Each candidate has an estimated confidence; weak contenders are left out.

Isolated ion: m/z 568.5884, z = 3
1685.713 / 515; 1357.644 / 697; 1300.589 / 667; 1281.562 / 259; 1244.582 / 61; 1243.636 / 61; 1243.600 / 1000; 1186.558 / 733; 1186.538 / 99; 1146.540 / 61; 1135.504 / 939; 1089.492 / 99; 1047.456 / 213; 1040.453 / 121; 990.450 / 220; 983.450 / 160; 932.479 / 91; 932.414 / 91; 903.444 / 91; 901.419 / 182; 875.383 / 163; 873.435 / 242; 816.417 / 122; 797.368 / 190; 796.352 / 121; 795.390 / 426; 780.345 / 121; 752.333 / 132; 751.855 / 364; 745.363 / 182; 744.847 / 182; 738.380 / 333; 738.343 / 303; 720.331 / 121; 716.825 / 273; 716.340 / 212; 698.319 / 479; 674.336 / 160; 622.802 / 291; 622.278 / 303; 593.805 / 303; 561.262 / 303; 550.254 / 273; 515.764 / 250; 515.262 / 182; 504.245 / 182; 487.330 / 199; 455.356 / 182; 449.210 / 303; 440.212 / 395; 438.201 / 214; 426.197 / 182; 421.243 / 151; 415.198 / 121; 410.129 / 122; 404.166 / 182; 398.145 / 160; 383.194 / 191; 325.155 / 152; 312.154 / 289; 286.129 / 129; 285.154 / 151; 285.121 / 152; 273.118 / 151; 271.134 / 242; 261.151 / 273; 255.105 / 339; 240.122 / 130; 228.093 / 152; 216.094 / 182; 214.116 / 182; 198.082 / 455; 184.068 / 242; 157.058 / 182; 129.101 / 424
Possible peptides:
#1 GSAMNPVDHPHGGGE[Carbamidomethyl]GK [0.35]
#2 GSAMNPVDHPH[Carbamidomethyl]GGGEGK [0.30]
#3 [Carbamidomethyl]-GSAMNPVDHPHGGGEGK [0.05]
Neutral mass: 1702.743 Da
Explained peaks (top candidate): 216.09 [b3], 404.17 [internal-SAMN], 504.25 [y5], 561.26 [y6], 698.32 [y7], 744.85 [y14++], 780.35 [y15++], 795.39 [y8], 1047.46 [y10], 1146.54 [y11], 1243.60 [y12], 1357.64 [y13]

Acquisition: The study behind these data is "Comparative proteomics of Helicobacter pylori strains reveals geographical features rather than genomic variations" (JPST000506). Digestion protease: trypsin.